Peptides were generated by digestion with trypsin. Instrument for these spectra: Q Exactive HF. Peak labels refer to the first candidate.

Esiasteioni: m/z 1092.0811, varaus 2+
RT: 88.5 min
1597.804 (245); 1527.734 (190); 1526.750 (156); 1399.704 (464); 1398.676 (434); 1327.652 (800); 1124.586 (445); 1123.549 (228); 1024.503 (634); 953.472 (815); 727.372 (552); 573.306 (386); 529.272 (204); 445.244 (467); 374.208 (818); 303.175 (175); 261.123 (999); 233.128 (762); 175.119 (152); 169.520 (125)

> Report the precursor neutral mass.
It comes to 2182.148 Da, via (m/z − 1.00728) × 2.

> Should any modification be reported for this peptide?
No.

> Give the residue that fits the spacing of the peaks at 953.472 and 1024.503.
Peak-to-peak difference 71.031; matches alanine (A), residue mass 71.037.

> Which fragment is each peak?
y_1	175.119
y_2	303.175
y_4	529.272
y_6	727.372
y_8	953.472
y_9	1024.503
y_12	1327.652
y_13	1398.676
y_14	1526.750
y_15	1597.804
int PY-28	233.128
int PY	261.123
int PYL	374.208
int PYLA	445.244

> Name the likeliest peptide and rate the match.
IVPYLAQAGFVAPEPTPEQR - near certain

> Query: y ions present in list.
y1, y2, y4, y6, y8, y9, y12, y13, y14 and y15.